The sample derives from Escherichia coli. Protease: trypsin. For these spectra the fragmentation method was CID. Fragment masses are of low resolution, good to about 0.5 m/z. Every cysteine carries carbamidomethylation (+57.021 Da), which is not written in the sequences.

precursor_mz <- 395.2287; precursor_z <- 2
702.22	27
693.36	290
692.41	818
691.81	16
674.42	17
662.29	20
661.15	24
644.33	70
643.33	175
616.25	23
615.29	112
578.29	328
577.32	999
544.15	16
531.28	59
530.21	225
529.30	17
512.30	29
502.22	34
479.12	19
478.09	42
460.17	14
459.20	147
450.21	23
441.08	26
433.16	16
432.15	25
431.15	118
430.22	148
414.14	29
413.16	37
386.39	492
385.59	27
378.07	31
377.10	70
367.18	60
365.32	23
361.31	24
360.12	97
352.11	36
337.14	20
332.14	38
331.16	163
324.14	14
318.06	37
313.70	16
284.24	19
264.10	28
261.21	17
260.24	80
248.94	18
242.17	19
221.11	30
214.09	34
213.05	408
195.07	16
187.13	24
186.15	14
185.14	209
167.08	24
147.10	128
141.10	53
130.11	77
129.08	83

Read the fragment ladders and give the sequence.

The precursor is at m/z 395.2287, its charge is 2+, and its neutral mass is 788.443 Da.

y ladder from the C-terminus, baseline water + proton = 19.018:
y1 147.10: +128.08 = K/Q
y2 260.24: +113.14 = L/I
y3 331.16: +70.92 = A
y4 430.22: +99.06 = V
y5 577.32: +147.10 = F
y6 692.41: +115.09 = D
Remainder from the last y ion to MH+: 97.04 = P

b ions read from the N-terminal end; the starting point is a proton (1.007):
b2 213.05: +212.04 = perhaps D + P, or L/I + V (order unknown)
b3 360.12: +147.07 = F
b4 459.20: +99.08 = V
b5 530.21: +71.01 = A
b6 643.33: +113.12 = L/I
Interval from the last b ion to the full peptide (MH+ less H2O): 128.11 = K/Q

The assignment is PDFVALK, and calculation gives its mass as 788.443 Da. Note that the steps do not separate L from I or K from Q.

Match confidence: very strong
Peak annotations: y5 = 577.32, y6 = 692.41, parent-H2O++ = 386.39, b2 = 213.05, y5 isotope = 578.29, y6 isotope = 693.36, b5 = 530.21, a2 = 185.14, b6 = 643.33, y3 = 331.16, y4 = 430.22, b4 = 459.20, y1 = 147.10, a6 = 615.29, b3 = 360.12, y1-H2O = 129.08, y2 = 260.24, b6 isotope = 644.33, b5 isotope = 531.28, y4-NH3 = 413.16, a5 = 502.22, b5-H2O = 512.30, b3 isotope = 361.31, b4 isotope = 460.17